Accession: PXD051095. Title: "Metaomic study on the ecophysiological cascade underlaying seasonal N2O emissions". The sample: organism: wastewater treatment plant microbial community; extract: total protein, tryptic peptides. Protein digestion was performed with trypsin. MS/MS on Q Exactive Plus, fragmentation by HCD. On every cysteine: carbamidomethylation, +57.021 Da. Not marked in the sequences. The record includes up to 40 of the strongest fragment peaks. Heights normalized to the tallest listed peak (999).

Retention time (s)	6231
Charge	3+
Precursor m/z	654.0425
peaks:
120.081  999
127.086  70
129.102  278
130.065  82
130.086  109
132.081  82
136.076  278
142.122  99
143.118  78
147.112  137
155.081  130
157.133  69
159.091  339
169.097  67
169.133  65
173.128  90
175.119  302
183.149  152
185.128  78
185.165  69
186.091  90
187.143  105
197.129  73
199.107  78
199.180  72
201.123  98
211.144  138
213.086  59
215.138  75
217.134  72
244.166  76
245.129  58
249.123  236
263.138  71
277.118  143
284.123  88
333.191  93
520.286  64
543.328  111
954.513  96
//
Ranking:
1. VPANEIVGLLPGEIFVHR, 15%
2. VPANEIVGLLPGELFVHR, 15%
3. LAEKPVHLLTLAPDKGEK as its M+1 isotope, 5%
4. other, 65%
Precursor neutral mass: 1959.106 Da
Interpreted peaks, assuming the first:
immonium F 120.081
y1 175.119
y8 954.513
internal PGE 284.123
b2 197.129
a2 169.133